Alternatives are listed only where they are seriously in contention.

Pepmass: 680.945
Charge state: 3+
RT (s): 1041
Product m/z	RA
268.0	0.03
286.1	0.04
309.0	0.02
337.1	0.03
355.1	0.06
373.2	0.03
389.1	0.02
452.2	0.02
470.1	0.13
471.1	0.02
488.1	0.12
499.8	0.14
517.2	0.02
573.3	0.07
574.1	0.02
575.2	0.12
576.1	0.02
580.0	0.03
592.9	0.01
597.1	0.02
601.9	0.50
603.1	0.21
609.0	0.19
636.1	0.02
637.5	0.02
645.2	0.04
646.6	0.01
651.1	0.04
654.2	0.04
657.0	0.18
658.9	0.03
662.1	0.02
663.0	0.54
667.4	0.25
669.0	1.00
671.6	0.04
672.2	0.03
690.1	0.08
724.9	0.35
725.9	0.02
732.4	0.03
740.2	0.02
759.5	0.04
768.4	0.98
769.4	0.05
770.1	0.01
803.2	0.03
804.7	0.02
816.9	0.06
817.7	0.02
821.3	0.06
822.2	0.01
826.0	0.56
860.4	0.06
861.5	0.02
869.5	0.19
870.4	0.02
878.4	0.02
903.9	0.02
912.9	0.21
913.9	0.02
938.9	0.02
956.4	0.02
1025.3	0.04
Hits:
- ESSSDSDMGFHESQQNQK 0.99
PTMs: none | Chemical formula: C80H121N25O36S | Theoretical neutral mass: 2039.8127 Da | Matched intensity: 55% | Peptide ends: one end was not made by the enzyme | Stretches of unproven order: E1-S2, H11-E12, Q15-K18
Annotation: {"517.2": "y4", "645.2": "y5", "732.4": "y6", "499.8": "y8^2", "573.3": "y9^2", "601.9": "y10^2", "667.4": "y11^2", "724.9": "y12^2", "768.4": "y13^2", "826.0": "y14^2", "869.5": "y15^2", "912.9": "y16^2", "609.0": "y16^3", "286.1": "b3-18", "373.2": "b4-18", "488.1": "b5-18", "575.2": "b6-18", "821.3": "b8-18", "576.1": "b6-18 iso1", "822.2": "b8-18 iso1"}

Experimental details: The sample: run type: standard; material: synthetic tryptic peptide pool. Acquisition details: instrument Orbitrap Fusion ETD, fragmentation CID. Fragment tolerance: 0.5 m/z. Sample: chemically synthesised peptides.